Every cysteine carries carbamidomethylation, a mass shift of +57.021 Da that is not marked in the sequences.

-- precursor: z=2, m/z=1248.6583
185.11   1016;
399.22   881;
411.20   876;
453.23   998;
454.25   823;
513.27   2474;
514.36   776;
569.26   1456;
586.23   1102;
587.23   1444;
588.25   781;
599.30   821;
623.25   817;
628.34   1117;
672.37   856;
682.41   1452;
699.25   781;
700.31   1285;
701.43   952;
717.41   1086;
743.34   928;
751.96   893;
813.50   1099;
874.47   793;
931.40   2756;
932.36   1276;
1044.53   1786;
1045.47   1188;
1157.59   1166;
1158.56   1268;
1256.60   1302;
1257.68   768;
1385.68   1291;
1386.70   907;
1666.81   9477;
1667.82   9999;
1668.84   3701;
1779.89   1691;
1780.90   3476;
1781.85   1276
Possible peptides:
1) TLSNMGILPALEVILGMDDTQVR(+10), 0.99
Molecular formula: C101[13C]6H184N24[15N]4O35S2
Theoretical neutral mass: 2495.3003 Da
Precursor mass error: +0.7 ppm
Cleavages seen: 12 of 22
From protein: Serine/threonine-protein phosphatase 4 regulatory subunit 3A (PPP4R3A, Q6IN85)
Taxon: Homo sapiens
Order taken from the database: T1-I7, P9-L11, T20-V22
Marked peaks: {"y1": 185.11, "b4-NH3": 399.22, "y4": 513.27, "y4 isotope": 514.36, "b6-H2O": 586.23, "b6-NH3": 587.23, "y5": 628.34, "b7-H2O": 699.25, "b7-NH3": 700.31, "b7": 717.41, "y6": 743.34, "b8-NH3": 813.50, "y7": 874.47, "y8": 931.40, "y8 isotope": 932.36, "y9": 1044.53, "y9 isotope": 1045.47, "y10": 1157.59, "y11": 1256.60, "y11 isotope": 1257.68, "y12": 1385.68, "y12 isotope": 1386.70, "y15": 1666.81, "y15 isotope": 1667.82, "y16": 1779.89}

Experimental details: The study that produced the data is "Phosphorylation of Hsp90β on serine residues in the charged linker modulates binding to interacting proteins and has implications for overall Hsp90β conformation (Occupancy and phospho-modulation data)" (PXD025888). Organism: Homo sapiens. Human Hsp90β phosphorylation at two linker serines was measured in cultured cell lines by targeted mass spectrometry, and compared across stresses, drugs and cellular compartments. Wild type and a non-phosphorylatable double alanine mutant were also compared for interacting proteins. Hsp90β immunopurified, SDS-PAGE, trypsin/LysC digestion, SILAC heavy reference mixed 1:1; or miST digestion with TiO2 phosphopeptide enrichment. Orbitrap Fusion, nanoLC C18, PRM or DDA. The measurements were made on Orbitrap Fusion. Fragments were measured at unit resolution, so match them within 0.5 m/z.